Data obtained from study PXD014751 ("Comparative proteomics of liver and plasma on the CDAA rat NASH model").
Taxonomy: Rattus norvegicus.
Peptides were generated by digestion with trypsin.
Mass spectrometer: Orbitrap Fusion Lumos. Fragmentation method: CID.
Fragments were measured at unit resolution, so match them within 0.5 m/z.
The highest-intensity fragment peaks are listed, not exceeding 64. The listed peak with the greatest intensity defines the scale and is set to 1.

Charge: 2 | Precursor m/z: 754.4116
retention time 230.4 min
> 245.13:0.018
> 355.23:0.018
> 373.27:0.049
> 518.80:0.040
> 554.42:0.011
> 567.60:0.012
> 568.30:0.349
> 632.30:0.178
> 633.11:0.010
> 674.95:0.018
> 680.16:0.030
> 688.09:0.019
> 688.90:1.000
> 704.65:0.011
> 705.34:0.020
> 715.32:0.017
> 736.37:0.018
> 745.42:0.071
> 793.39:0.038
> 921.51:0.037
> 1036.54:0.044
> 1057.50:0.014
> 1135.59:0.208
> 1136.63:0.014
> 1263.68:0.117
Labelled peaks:
355.23 → y3-H2O
373.27 → y3
680.16 → b4
745.42 → precursor-H2O^2
793.39 → b5
921.51 → b6
1036.54 → b7
1135.59 → b8
1136.63 → b8 iso1
1263.68 → b9
Call: (+229.16)-TFSDIQDVQIL - near certain
Modified residues: a TMT 6/10/11-plex tag on the N-terminus
Calculated mass: 1506.8133 Da
Mass error: -3.1 ppm
Bonds covered: 6 of 10
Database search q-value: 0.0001
Neutral mass: 1506.809 Da
Termini: one end was not made by the enzyme